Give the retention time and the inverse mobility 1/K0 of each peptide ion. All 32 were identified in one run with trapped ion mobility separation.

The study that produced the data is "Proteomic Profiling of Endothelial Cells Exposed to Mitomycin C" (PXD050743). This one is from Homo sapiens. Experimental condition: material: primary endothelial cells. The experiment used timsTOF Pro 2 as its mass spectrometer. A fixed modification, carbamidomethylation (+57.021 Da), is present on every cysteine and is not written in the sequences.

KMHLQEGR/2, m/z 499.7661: 6.1 min, 1/K0 0.824
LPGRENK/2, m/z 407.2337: 5.3 min, 1/K0 0.758
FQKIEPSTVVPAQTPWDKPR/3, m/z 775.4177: 33.7 min, 1/K0 1.071
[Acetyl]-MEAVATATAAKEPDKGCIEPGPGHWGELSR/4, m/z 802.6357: 39.8 min, 1/K0 1.031
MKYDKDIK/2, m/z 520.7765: 7.1 min, 1/K0 0.867
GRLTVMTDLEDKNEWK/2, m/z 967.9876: 30.5 min, 1/K0 1.156
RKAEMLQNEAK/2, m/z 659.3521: 6.7 min, 1/K0 0.969
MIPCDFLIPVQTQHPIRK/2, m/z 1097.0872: 44.2 min, 1/K0 1.270
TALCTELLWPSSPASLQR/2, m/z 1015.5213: 53.1 min, 1/K0 1.199
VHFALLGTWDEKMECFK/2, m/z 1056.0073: 50.6 min, 1/K0 1.316
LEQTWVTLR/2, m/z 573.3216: 33.5 min, 1/K0 0.892
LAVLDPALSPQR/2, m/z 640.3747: 35.8 min, 1/K0 0.954
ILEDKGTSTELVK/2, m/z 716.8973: 17.0 min, 1/K0 1.042
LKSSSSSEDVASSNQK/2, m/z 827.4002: 6.2 min, 1/K0 1.091
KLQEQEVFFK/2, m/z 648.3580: 23.8 min, 1/K0 0.980
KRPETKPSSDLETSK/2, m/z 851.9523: 6.3 min, 1/K0 1.058
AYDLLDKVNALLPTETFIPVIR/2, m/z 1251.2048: 62.2 min, 1/K0 1.368
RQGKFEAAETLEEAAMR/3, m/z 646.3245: 27.1 min, 1/K0 0.863
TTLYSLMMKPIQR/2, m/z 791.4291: 43.9 min, 1/K0 1.113
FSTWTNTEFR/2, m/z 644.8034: 30.5 min, 1/K0 0.959
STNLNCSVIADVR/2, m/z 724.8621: 27.7 min, 1/K0 1.010
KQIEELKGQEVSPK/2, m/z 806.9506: 10.3 min, 1/K0 1.066
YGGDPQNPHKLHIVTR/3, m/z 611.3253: 11.4 min, 1/K0 0.901
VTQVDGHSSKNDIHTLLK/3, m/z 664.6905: 15.7 min, 1/K0 0.934
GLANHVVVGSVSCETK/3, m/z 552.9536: 18.4 min, 1/K0 0.867
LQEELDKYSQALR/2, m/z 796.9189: 26.2 min, 1/K0 1.081
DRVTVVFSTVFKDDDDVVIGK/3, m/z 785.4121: 51.7 min, 1/K0 0.910
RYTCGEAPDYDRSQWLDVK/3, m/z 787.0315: 26.3 min, 1/K0 0.925
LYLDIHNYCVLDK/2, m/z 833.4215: 41.7 min, 1/K0 1.114
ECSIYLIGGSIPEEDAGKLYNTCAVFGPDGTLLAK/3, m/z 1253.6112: 58.1 min, 1/K0 1.203
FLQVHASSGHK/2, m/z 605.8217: 9.3 min, 1/K0 0.940
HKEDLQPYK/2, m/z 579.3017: 7.5 min, 1/K0 0.912